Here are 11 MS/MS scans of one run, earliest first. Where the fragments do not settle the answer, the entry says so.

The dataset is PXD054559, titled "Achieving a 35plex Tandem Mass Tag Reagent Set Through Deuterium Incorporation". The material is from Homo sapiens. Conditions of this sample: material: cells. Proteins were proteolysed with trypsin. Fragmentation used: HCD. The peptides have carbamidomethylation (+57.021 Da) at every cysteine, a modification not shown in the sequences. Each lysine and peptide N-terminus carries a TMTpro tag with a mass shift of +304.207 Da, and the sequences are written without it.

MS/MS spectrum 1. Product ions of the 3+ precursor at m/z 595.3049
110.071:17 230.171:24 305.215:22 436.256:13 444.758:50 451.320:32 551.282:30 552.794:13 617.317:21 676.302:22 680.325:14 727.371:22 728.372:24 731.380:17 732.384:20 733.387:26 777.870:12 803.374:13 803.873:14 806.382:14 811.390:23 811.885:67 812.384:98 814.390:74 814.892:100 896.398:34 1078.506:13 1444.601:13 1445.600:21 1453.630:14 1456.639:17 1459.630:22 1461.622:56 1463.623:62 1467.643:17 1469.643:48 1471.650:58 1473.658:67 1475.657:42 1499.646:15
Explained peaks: nothing assigned
Best match: none found

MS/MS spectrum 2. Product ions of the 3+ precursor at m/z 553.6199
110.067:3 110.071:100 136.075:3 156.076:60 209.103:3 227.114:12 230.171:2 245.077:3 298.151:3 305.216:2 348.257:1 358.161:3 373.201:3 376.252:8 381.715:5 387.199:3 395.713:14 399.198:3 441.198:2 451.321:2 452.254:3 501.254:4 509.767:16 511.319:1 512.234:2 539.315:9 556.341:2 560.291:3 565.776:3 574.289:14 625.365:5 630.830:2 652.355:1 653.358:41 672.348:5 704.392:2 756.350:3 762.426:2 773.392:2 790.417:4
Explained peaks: 156.076: y1 | 227.114: y2 | 298.151: y3 | 399.198: y4 | 756.350: y7 | 376.252: b1 | 539.315: b2 | 653.358: b3 | 790.417: b4 | 395.713: b4 2+ | 452.254: b5 2+ | 509.767: b6 2+ | 574.289: b7 2+ | 630.830: b8 2+ | 209.103: y2-H2O | 773.392: b4-NH3 | 387.199: b4-NH3 2+ | 501.254: b6-NH3 2+ | 565.776: b7-NH3 2+ | 672.348: b9-H2O 2+ | 348.257: a1 | 511.319: a2 | 625.365: a3 | 762.426: a4 | 245.077: int. DE | 358.161: int. LDE | 110.071: imm. H | 136.075: imm. Y | 305.216: tag ion
Best match: AYNHLDELTAAH
Confidence in the match: 0.99
Intensity explained: 92%
From protein: Telomerase Cajal body protein 1 (WRAP53, Q9BUR4)
Location: 270-281

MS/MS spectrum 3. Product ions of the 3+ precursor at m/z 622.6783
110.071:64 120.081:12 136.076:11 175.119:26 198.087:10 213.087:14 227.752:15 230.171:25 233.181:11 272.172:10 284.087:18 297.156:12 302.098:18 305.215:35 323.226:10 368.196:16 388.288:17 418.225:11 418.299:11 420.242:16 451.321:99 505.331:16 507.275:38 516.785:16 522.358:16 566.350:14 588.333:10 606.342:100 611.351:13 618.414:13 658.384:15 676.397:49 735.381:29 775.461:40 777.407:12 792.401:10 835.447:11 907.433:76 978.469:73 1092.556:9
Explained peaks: 451.321: y1 | 522.358: y2 | 676.397: y4 | 775.461: y5 | 420.242: b1 | 507.275: b2 | 606.342: b3 | 735.381: b4 | 792.401: b5 | 907.433: b6 | 978.469: b7 | 505.331: y2-NH3 | 658.384: y4-H2O | 588.333: b3-H2O | 284.087: int. EGD-H2O | 302.098: int. EGD | 305.215: tag ion
Best match: DSVEGDALVN(-nh3)GAK
Confidence in the match: 0.70

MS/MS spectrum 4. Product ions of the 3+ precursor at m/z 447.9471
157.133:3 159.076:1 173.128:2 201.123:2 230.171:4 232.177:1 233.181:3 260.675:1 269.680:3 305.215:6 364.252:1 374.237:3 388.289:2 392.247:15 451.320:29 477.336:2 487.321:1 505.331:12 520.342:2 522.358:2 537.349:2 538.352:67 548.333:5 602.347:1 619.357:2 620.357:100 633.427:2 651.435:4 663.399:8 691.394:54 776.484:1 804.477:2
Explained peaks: 451.320: y1 | 538.352: y2 | 269.680: y2 2+ | 651.435: y3 | 392.247: b1 | 505.331: b2 | 620.357: b3 | 691.394: b4 | 804.477: b5 | 520.342: y2-H2O | 260.675: y2-H2O 2+ | 633.427: y3-H2O | 487.321: b2-H2O | 602.347: b3-H2O | 364.252: a1 | 477.336: a2 | 663.399: a4 | 776.484: a5 | 173.128: int. LS-CO | 201.123: int. LS | 305.215: tag ion
Best match: SLDALSK
Confidence in the match: 0.99
Intensity explained: 92%
From protein: T-complex protein 1 subunit zeta (CCT6A, P40227)
Location: 301-307

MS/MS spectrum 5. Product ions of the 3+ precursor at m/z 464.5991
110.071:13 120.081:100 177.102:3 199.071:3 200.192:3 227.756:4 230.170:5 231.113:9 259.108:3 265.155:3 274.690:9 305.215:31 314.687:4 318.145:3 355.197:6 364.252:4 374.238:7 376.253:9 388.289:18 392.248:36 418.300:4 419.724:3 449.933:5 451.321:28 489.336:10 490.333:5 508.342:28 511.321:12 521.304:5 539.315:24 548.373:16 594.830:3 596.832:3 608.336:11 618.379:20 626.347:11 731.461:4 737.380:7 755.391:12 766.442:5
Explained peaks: 451.321: y1 | 508.342: y2 | 766.442: y4 | 392.248: b1 | 539.315: b2 | 626.347: b3 | 737.380: b4 | 490.333: y2-H2O | 521.304: b2-H2O | 608.336: b3-H2O | 364.252: a1 | 511.321: a2 | 199.071: int. SE(-h2o) | 231.113: int. E(-h2o)F-CO | 259.108: int. E(-h2o)F | 120.081: imm. F | 305.215: tag ion
Best match: SFSE(-h2o)FGK
Confidence in the match: 0.60

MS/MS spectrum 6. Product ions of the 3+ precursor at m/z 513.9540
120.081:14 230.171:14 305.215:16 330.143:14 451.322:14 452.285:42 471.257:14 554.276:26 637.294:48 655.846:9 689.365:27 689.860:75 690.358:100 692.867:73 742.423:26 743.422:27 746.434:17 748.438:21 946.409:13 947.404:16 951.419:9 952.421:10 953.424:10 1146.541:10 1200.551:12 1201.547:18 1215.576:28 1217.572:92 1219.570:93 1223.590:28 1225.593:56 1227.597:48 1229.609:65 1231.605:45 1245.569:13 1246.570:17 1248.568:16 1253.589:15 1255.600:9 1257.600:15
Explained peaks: nothing assigned
Best match: unknown

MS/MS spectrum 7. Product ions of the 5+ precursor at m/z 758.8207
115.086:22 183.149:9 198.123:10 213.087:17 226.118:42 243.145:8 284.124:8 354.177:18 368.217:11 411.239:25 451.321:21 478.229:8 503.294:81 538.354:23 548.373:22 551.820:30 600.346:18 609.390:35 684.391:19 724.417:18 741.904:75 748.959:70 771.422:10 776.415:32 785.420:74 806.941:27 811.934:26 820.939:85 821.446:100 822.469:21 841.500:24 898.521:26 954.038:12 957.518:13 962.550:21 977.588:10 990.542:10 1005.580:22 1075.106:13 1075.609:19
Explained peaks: 451.321: y1 | 538.354: y2 | 609.390: y3 | 724.417: y4 | 411.239: y5 2+ | 748.959: y11 2+ | 841.500: y13 2+ | 898.521: y14 2+ | 962.550: y15 2+ | 1075.106: y17 2+ | 1005.580: b7 | 503.294: b7 2+ | 551.820: b8 2+ | 600.346: b9 2+ | 684.391: b11 2+ | 741.904: b12 2+ | 785.420: b13 2+ | 820.939: b14 2+ | 954.038: y15-NH3 2+ | 776.415: b13-H2O 2+ | 811.934: b14-H2O 2+ | 977.588: a7 | 198.123: int. PQ-CO | 213.087: int. PD | 226.118: int. PQ | 284.124: int. PAD | 354.177: int. PQQ | 478.229: int. PPPAD | 821.446: b14 2+ isotope | 1075.609: y17 2+ isotope
Best match: TARPFGAPPPADSAPQQNGQPLRPLVPDASK picked at isotope +1
Confidence in the match: 0.98
Intensity explained: 87%
From protein: PDZ and LIM domain protein 7 (PDLIM7, Q9NR12)
Location: 115-145

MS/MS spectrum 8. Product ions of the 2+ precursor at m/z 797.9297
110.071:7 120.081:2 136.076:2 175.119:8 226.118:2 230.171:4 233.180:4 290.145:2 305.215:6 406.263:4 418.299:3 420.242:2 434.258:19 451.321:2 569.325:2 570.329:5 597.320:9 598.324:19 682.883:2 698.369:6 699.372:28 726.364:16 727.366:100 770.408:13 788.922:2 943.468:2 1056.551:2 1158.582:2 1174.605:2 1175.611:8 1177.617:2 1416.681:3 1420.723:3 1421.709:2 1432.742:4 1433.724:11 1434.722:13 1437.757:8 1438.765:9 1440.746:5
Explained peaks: nothing assigned
Best match: none found

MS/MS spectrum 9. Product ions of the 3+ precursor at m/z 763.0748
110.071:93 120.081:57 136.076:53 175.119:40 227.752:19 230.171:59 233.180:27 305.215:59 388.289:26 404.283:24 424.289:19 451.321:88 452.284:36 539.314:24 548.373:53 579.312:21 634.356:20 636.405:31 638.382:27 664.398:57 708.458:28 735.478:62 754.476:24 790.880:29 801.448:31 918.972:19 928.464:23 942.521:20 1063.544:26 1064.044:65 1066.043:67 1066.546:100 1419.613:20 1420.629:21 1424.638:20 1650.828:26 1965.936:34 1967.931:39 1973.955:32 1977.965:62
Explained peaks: 451.321: y1 | 708.458: y4 | 942.521: y6 | 579.312: y8 2+ | 452.284: b1 | 539.314: b2 | 638.382: b3 | 801.448: b4 | 424.289: a1 | 120.081: imm. F | 136.076: imm. Y | 305.215: tag ion
Best match: FSVYVTESQPDLSGK with a sodium ion in place of a proton (+21.982 Da) (unlocalised)
Confidence in the match: 0.90
From protein: Translation initiation factor eIF2B subunit alpha (EIF2B1, Q14232)
Location: 148-162

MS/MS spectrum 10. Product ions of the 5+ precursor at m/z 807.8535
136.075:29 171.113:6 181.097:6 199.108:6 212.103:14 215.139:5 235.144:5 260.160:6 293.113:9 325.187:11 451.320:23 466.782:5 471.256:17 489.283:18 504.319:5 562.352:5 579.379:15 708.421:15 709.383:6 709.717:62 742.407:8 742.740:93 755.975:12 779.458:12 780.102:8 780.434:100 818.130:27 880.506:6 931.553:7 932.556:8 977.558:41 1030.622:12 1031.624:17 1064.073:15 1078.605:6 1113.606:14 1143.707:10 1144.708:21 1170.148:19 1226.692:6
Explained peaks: 451.320: y1 | 579.379: y2 | 708.421: y3 | 779.458: y4 | 880.506: y5 | 977.558: y6 | 489.283: y6 2+ | 1078.605: y7 | 742.407: y10 2+ | 755.975: b5 2+ | 504.319: b5 3+ | 1064.073: b11 2+ | 709.717: b11 3+ | 1113.606: b12 2+ | 742.740: b12 3+ | 1170.148: b13 2+ | 780.434: b13 3+ | 1226.692: b14 2+ | 818.130: b14 3+ | 562.352: y2-NH3 | 171.113: int. TP-CO | 181.097: int. TP-H2O | 199.108: int. TP | 215.139: int. LT | 293.113: int. YE | 136.075: imm. Y
Best match: KKPEDSPSDDDVLIVYELTPTAEQK picked at isotope +1
Confidence in the match: 0.99
Intensity explained: 79%
From protein: E3 SUMO-protein ligase RanBP2 (RANBP2, P49792)
Location: 2621-2645

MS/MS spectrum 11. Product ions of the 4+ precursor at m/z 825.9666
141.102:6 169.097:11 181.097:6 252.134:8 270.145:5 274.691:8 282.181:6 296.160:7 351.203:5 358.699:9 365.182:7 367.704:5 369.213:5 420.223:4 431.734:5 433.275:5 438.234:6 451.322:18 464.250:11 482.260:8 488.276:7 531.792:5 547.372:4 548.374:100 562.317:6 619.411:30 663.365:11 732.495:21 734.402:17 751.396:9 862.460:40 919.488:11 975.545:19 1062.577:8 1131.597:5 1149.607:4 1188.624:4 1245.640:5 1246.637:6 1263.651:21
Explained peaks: 451.322: y1 | 548.374: y2 | 274.691: y2 2+ | 619.411: y3 | 732.495: y4 | 433.275: b1 | 562.317: b2 | 663.365: b3 | 734.402: b4 | 862.460: b5 | 975.545: b6 | 1062.577: b7 | 1149.607: b8 | 1263.651: b9 | 1131.597: b8-H2O | 1245.640: b9-H2O | 1246.637: b9-NH3 | 141.102: int. AP-CO | 169.097: int. AP | 252.134: int. PTA-H2O | 270.145: int. PTA | 282.181: int. PAL | 296.160: int. PPT | 369.213: int. VPTA | 438.234: int. PTAPA | 482.260: int. PPTSV
Best match: QETAQISSNPPTSVPTAPALSSVIAPK picked at isotope +1
Confidence in the match: 0.99
Intensity explained: 81%
From protein: TOM1-like protein 1 (TOM1L1, O75674)
Location: 165-191